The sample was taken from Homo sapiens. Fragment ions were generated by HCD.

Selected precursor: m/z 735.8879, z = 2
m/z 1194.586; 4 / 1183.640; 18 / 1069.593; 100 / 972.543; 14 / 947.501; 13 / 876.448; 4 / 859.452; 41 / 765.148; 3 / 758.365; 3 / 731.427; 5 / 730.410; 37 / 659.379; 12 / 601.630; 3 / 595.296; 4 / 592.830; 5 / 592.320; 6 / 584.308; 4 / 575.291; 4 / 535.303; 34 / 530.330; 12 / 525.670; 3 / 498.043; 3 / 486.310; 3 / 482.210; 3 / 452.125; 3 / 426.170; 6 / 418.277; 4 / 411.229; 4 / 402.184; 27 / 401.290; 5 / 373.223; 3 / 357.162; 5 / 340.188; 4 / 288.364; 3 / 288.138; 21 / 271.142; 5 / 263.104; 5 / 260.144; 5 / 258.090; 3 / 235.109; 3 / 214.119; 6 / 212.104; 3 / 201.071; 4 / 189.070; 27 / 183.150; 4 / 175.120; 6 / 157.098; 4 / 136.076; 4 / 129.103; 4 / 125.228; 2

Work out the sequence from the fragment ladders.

At charge 2+, a precursor m/z of 735.8879 gives a neutral mass of 1469.761 Da.

We read the y series from the C-terminus, starting from water plus a proton (19.018):
y1 175.120: +156.102 = R
y3 401.290: +226.170 = a gap consistent with L/I + L/I
y4 530.330: +129.040 = E
y5 659.379: +129.049 = E
y6 730.410: +71.031 = A
y7 859.452: +129.042 = E
y8 972.543: +113.091 = L/I
y9 1069.593: +97.050 = P
y10 1183.640: +114.047 = N
Interval from the last y ion to the full peptide (MH+): 287.13 = a mass that would fit M + R, or T + W

Start at 1.007 (a proton) and follow the b series from the N-terminus:
b2 189.070: +188.063 = a mass that would fit G + M, or S + T
b3 288.138: +99.068 = V
b4 402.184: +114.046 = N

That gives [188.063 Da]VNPLEAEE[226.170 Da]R; these steps do not settle the rest. Any L could be I.

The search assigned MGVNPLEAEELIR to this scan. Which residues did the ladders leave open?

The gap of 188.063 is MG, calculated 188.062.
The gap of 226.170 is LI, calculated 226.168.
The whole peptide comes to 1469.755 Da, against 1469.761 measured.

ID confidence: 99%
Annotation:
* 129.10 = internal GV-CO
* 157.10 = internal GV
* 175.12 = y1+
* 189.07 = b2+
* 212.10 = internal NP
* 214.12 = internal VN
* 260.14 = a3+
* 271.14 = internal GVN
* 288.14 = b3+
* 340.19 = internal PLE
* 401.29 = y3+
* 402.18 = b4+
* 411.23 = internal PLEA
* 482.21 = b5-NH3+
* 530.33 = y4+
* 535.30 = y9++
* 592.32 = y10++
* 595.30 = b6-NH3+
* 659.38 = y5+
* 730.41 = y6+
* 859.45 = y7+
* 972.54 = y8+
* 1069.59 = y9+
* 1183.64 = y10+